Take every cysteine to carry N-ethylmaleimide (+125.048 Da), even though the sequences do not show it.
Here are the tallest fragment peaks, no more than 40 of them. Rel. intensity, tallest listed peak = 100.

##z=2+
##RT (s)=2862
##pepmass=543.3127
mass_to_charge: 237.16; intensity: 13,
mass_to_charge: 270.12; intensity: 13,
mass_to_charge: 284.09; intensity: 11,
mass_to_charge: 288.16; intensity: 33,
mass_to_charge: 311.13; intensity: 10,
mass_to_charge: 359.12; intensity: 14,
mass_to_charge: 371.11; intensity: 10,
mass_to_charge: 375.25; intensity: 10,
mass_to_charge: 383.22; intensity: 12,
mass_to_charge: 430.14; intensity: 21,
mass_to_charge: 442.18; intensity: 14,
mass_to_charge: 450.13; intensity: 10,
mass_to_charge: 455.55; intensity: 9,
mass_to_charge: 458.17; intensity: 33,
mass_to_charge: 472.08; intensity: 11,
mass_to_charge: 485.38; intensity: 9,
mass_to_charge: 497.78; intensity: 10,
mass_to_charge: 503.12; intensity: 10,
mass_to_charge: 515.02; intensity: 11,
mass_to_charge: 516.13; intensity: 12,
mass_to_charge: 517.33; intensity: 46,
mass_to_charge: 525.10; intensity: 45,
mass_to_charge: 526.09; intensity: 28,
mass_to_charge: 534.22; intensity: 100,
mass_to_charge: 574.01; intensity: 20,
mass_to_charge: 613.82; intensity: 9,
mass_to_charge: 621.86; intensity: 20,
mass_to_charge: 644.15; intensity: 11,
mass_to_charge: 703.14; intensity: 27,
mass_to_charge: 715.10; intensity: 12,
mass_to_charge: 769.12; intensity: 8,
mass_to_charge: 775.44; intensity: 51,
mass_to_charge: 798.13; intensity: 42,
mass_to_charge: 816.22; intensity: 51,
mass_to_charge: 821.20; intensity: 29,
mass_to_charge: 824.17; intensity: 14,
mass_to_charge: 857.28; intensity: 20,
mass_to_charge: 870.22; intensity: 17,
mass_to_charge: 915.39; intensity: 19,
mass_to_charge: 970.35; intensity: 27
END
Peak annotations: y3 (375.25); y4 (503.12); y5 (574.01); y5++ (288.16); y6 (703.14); y7 (816.22); y8 (915.39); y8++ (458.17); b3 (270.12); b4 (383.22); b8 (824.17); precursor-H2O++ (534.22)
Top hit: GLVIEAQLDK
Match probability: 99%
Lower-ranked matches: -
Mods: none
Formula: C48H84N12O16
Mass error: -1.8 ppm
Explained intensity: 39%

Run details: The peptides come from proteins digested with trypsin. Fragmentation by CID; spectra measured on Orbitrap Fusion Lumos. Expect fragment mass errors of up to 0.5 m/z.